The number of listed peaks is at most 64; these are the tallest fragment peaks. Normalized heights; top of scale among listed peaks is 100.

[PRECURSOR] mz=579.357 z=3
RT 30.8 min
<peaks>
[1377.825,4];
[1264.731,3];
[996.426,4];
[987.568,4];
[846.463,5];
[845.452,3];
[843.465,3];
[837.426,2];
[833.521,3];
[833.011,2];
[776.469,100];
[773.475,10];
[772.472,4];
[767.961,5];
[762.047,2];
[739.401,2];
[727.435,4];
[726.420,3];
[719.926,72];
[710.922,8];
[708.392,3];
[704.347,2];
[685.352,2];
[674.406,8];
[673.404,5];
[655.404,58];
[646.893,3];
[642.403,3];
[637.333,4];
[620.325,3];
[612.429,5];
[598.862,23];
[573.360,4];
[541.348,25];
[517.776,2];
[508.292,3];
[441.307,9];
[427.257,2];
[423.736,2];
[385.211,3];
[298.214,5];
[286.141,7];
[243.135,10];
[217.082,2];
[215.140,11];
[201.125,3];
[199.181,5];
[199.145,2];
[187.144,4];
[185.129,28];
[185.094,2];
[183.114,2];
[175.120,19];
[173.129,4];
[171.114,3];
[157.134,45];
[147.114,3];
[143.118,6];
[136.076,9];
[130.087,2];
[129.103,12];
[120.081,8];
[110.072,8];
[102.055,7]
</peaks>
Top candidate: ALLELDAELRPVLKR [very high]
Formula: C78H138N22O22
Explained intensity: 71%
Bonds covered: 8 of 14
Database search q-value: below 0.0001
Taxon: Nitratidesulfovibrio vulgaris
Measured neutral mass: 1735.049 Da
Residues whose order the peaks leave open: A7-E8, L9-K14
Interpreted peaks: [(175.120, "y1"), (441.307, "y7^2"), (541.348, "y9^2"), (598.862, "y10^2"), (655.404, "y11^2"), (719.926, "y12^2"), (776.469, "y13^2"), (833.011, "y14^2"), (185.129, "b2"), (298.214, "b3"), (427.257, "b4"), (646.893, "y11-NH3^2"), (710.922, "y12-H2O^2"), (767.961, "y13-NH3^2"), (708.392, "b7-H2O"), (772.472, "b14-H2O^2"), (157.134, "a2"), (215.140, "internal LE-CO"), (243.135, "internal LE"), (102.055, "Imm-E")]

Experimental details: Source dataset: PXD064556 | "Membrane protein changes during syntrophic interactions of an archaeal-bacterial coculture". Species in the dataset: Nitratidesulfovibrio vulgaris str. Hildenborough and Methanococcus maripaludis S2. The sample: material: whole cells; medium: CCMA medium, anaerobic, 37 °C; time: stationary phase. Peptides were generated by digestion with trypsin. For these measurements the instrument was Orbitrap Exploris 480 and fragmentation was done by HCD.